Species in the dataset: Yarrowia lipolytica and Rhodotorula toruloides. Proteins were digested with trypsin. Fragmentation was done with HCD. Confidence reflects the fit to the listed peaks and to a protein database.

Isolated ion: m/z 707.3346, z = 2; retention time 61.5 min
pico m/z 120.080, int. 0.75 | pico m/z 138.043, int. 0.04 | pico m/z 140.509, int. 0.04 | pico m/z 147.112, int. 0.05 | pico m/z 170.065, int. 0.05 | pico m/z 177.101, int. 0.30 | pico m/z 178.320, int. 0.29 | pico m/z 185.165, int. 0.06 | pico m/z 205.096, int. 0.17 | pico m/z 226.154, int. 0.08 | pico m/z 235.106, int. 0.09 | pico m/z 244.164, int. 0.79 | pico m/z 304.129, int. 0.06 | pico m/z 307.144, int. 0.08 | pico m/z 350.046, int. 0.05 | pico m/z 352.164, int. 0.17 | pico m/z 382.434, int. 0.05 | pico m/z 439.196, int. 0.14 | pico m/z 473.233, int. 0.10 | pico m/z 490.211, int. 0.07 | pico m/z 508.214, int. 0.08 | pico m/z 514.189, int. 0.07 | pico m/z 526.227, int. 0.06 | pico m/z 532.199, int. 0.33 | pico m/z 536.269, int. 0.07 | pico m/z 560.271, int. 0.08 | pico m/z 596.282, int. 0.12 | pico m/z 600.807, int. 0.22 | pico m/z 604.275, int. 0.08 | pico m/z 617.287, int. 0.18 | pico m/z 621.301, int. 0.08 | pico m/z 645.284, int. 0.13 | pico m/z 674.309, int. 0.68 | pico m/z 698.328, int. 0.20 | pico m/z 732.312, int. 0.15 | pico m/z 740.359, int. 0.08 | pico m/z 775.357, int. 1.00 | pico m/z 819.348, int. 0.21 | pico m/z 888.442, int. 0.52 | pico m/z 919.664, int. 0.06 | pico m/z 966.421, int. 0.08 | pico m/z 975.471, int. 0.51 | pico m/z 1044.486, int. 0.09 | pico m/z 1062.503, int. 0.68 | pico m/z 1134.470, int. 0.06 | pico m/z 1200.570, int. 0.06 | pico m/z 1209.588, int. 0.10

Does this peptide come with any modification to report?
No, none to report.

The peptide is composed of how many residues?
15 residues long.

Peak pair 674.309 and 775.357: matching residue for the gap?
Peak-to-peak difference 101.048; matches threonine (T), residue mass 101.048.

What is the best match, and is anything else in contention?
GFFSSLTGGSGGDPK
Confidence in the match: almost certain, 99%

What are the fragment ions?
- 775.36: y9
- 244.16: y2
- 120.08: F immonium
- 674.31: y8
- 1062.50: y12
- 888.44: y10
- 975.47: y11
- 177.10: a2
- 698.33: p-H2O 2+
- 617.29: y7
- 352.16: b3
- 205.10: b2
- 439.20: b4
- 596.28: y13-H2O 2+
- 473.23: y5
- 235.11: internal FS
- 1044.49: y12-H2O
- 621.30: b6-H2O
- 740.36: b7
- 508.21: b5-H2O
- 560.27: y6
- 226.15: y2-H2O
- 526.23: b5
- 147.11: y1